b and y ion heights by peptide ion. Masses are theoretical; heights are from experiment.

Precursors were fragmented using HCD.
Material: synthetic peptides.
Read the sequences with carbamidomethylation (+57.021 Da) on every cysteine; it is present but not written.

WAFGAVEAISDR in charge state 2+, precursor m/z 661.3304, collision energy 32
(175.119, 19) (y1)
(258.124, 55) (b2)
(290.146, 2) (y2)
(377.178, 11) (y3)
(405.192, 6) (b3)
(462.214, 3) (b4)
(490.262, 9) (y4)
(532.772, 2) (y10^2)
(533.251, 5) (b5)
(561.299, 29) (y5)
(632.319, 2) (b6)
(690.342, 45) (y6)
(761.362, 1) (b7)
(789.410, 43) (y7)
(832.399, 1) (b8)
(860.447, 20) (y8)
(917.469, 81) (y9)
(945.483, 4) (b9)
(1064.537, 100) (y10)
(1135.574, 37) (y11)

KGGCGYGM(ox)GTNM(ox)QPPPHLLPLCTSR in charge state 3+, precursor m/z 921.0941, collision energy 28
(175.119, 7) (y1)
(548.800, 7) (y9^2)
(597.327, 13) (y10^2)
(623.261, 9) (b6)
(623.736, 20) (b12^2)
(645.853, 38) (y11^2)
(687.765, 7) (b13^2)
(694.379, 100) (y12^2)
(733.366, 52) (y6)
(846.450, 28) (y7)
(888.948, 13) (y15^2)
(901.874, 10) (b17^2)
(958.416, 9) (b18^2)
(959.534, 22) (y8)
(967.982, 6) (y17^2)
(985.387, 6) (b10)
(1014.958, 9) (b19^2)
(1070.011, 7) (y19^2)
(1096.593, 11) (y9)
(1193.646, 36) (y10)
(1290.699, 46) (y11)
(1374.524, 22) (b13)
(1387.751, 34) (y12)

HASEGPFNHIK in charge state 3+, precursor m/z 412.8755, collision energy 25
(147.113, 19) (y1)
(199.132, 1) (y3^2)
(209.103, 26) (b2)
(213.093, 2) (b4^2)
(241.603, 2) (b5^2)
(256.153, 3) (y4^2)
(260.197, 13) (y2)
(290.130, 7) (b6^2)
(296.135, 5) (b3)
(378.214, 37) (y6^2)
(397.256, 12) (y3)
(406.724, 23) (y7^2)
(420.685, 1) (b8^2)
(425.178, 21) (b4)
(471.246, 1) (y8^2)
(482.199, 100) (b5)
(489.215, 23) (b9^2)
(511.299, 35) (y4)
(514.762, 7) (y9^2)
(545.757, 7) (b10^2)
(550.280, 8) (y10^2)
(579.252, 1) (b6)
(658.367, 41) (y5)
(726.321, 5) (b7)
(755.420, 11) (y6)
(812.441, 6) (y7)
(840.363, 12) (b8)
(941.484, 1) (y8)
(977.422, 2) (b9)

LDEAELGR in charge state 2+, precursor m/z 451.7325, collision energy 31
(175.119, 10) (y1)
(229.118, 47) (b2)
(232.140, 19) (y2)
(345.224, 29) (y3)
(358.161, 8) (b3)
(429.198, 1) (b4)
(474.267, 35) (y4)
(545.304, 62) (y5)
(674.347, 96) (y6)
(789.374, 100) (y7)

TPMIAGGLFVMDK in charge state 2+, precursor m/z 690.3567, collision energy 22
(147.113, 3) (y1)
(199.108, 11) (b2)
(262.140, 8) (y2)
(330.148, 24) (b3)
(393.180, 10) (y3)
(443.232, 49) (b4)
(492.249, 7) (y4)
(514.269, 36) (b5)
(571.291, 6) (b6)
(591.307, 22) (y11^2)
(639.317, 6) (y5)
(639.833, 38) (y12^2)
(741.396, 5) (b8)
(752.401, 2) (y6)
(809.423, 12) (y7)
(866.444, 66) (y8)
(888.465, 2) (b9)
(937.481, 100) (y9)
(987.533, 9) (b10)
(1050.565, 27) (y10)
(1118.574, 3) (b11)
(1181.606, 20) (y11)
(1233.601, 3) (b12)

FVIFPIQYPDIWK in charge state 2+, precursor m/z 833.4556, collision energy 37
(147.113, 4) (y1)
(247.144, 100) (b2)
(333.192, 20) (y2)
(360.228, 15) (b3)
(446.276, 9) (y3)
(507.297, 1) (b4)
(561.303, 2) (y4)
(580.311, 3) (y9^2)
(653.845, 1) (y10^2)
(658.356, 38) (y5)
(821.419, 13) (y6)
(949.478, 5) (y7)
(1062.562, 4) (y8)
(1159.615, 11) (y9)
(1306.683, 2) (y10)
(1419.767, 1) (y11)

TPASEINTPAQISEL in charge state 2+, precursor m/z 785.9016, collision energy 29
(132.102, 14) (y1)
(199.108, 7) (b2)
(261.145, 21) (y2)
(270.145, 10) (b3)
(348.177, 33) (y3)
(357.177, 8) (b4)
(461.261, 11) (y4)
(486.219, 20) (b5)
(589.319, 6) (y5)
(599.304, 31) (b6)
(713.346, 39) (b7)
(757.409, 35) (y7)
(814.394, 100) (b8)
(858.457, 4) (y8)
(982.484, 39) (b10)
(1110.543, 71) (b11)
(1223.627, 17) (b12)
(1310.659, 4) (b13)

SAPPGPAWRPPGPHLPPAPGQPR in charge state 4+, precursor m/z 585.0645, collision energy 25
(159.076, 11) (b2)
(175.119, 2) (y1)
(256.129, 3) (b3)
(277.656, 17) (y5^2)
(361.701, 4) (y7^2)
(410.227, 100) (y8^2)
(457.252, 3) (y4)
(466.769, 3) (y9^2)
(554.305, 28) (y5)
(583.825, 1) (y11^2)
(625.342, 5) (y6)
(643.352, 2) (y18^3)
(662.359, 4) (y19^3)
(694.710, 31) (y20^3)
(703.360, 2) (b14^2)
(722.394, 14) (y7)
(727.061, 81) (y21^3)
(759.902, 4) (b15^2)
(819.447, 16) (y8)